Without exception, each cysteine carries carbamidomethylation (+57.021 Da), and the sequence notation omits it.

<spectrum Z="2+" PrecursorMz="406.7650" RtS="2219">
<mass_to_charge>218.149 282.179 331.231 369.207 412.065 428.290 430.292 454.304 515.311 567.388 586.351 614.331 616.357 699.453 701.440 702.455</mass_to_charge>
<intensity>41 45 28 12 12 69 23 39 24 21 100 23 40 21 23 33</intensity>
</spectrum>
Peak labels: 218.149 [y2 +AK]; 331.231 [y3 +L]; 428.290 [y4 +P]; 515.311 [y5 +S]; 586.351 [y6 +A]; 699.453 [y7 +L]; 282.179 [internal-PLA]
Proposed peptide: ILASPLAK (99%)
Modifications: none | Elemental formula: C38H69N9O10 | Precursor mass error: -1.6 ppm | Bonds covered: 6 of 7 | Residues the ladder does not order: A7-K8

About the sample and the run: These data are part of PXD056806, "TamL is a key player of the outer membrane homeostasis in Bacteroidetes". Species sampled: Flavobacterium johnsoniae. The sample: medium: CYE medium. The proteins had been digested by trypsin. MS/MS acquired on timsTOF Pro.